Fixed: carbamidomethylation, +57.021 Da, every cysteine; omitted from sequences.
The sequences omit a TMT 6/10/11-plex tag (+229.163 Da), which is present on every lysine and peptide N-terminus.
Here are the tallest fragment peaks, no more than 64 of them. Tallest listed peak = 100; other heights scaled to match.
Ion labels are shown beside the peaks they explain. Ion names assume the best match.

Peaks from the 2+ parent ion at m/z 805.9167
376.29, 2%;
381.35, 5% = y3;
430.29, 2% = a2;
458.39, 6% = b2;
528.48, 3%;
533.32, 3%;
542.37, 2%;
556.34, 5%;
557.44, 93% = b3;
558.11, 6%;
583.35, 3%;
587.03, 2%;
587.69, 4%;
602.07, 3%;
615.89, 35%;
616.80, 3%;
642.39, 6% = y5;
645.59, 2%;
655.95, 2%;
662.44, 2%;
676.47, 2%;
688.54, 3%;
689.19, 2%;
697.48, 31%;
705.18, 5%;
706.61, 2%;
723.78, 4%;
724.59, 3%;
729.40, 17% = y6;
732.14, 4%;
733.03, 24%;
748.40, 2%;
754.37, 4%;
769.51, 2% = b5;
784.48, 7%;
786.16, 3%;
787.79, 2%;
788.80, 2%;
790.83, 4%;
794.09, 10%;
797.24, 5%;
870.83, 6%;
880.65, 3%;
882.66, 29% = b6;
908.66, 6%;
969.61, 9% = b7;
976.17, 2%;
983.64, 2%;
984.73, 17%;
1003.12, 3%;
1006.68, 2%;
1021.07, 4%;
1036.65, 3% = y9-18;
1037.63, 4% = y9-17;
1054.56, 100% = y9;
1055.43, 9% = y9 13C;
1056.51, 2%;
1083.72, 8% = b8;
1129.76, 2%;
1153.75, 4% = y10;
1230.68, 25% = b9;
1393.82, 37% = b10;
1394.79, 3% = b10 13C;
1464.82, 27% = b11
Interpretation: DLVPDLSNFYAQ
Probability: 99%
Formula: C71[13C]4H112N15[15N]O23 | Calculated mass: 1609.8191 Da | Precursor error: -0.1 ppm | Matched intensity: 61% | Bond coverage: 9 of 11 | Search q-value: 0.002 | Species: Mus musculus | Observed mass: 1609.819 Da | Cleavage: one end was not made by the enzyme

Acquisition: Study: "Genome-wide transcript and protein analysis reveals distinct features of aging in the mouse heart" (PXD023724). Biological source: Mus musculus. Experimental condition: strain: Diversity Outbred; material: heart; mixed in run: 10 mice of ages 6, 12 and 18 months, both sexes. Proteolytic enzyme: trypsin. MS instrument: Orbitrap Fusion | fragmentation: CID. MS2 resolution: low (0.5 m/z tolerance).